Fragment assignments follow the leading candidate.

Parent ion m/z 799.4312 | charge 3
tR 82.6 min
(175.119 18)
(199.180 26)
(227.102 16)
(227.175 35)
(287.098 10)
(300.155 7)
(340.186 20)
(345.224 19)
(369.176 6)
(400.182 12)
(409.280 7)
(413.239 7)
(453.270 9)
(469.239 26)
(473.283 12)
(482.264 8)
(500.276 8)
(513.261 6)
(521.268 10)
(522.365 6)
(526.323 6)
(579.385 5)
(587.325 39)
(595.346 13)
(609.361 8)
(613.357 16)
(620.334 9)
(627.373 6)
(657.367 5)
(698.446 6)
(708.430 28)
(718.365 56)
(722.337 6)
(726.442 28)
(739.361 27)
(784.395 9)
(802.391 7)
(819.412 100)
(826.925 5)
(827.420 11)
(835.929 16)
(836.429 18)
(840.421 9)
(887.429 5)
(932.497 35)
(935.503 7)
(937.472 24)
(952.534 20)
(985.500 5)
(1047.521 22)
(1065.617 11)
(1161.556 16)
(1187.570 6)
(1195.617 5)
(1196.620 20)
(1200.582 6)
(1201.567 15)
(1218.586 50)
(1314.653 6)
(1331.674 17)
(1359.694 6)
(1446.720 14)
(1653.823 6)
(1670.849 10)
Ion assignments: 819.412 is y7, 718.365 is y6, 1218.586 is y11, 587.325 is y5, 227.175 is b2, 932.497 is y8, 726.442 is b7, 708.430 is b7-H2O, 199.180 is a2, 1047.521 is y9, 952.534 is b9, 340.186 is int(PEI), 345.224 is y3, 175.119 is y1, 836.429 is y15^2+ M+1, 1331.674 is y12, 227.102 is int(PE), 1161.556 is y10, 835.929 is y15^2+, 1201.567 is y11-NH3, 400.182 is int(LGND), 473.283 is y4, 827.420 is y15-NH3^2+, 1065.617 is b10, 1670.849 is y15, 287.098 is int(GND), 453.270 is int(PEIL), 609.361 is b6-H2O, 802.391 is y7-NH3, 300.155 is int(IGE), 413.239 is int(LIGE), 698.446 is a7, 627.373 is b6, 526.323 is b5, 1200.582 is y11-H2O, 1653.823 is y15-NH3, 1314.653 is y12-NH3, 826.925 is y15-H2O^2+
Plausible peptides: {"LLIGETVPEILGNDLTMNQGIR": 0.99}
Mods: none; Elemental formula: C104H178N28O34S; Cleavages seen: 16 of 21; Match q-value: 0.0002; Protein: Bacterioferritin BfrB (bfrB, P73287); Protein positions: 77-98

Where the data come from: The material is from Synechocystis sp. PCC 6803 substr. GT-S. Experimental condition: treatment: BS3 chemical cross-linking. Proteolysis: trypsin. MS used: Q Exactive HF.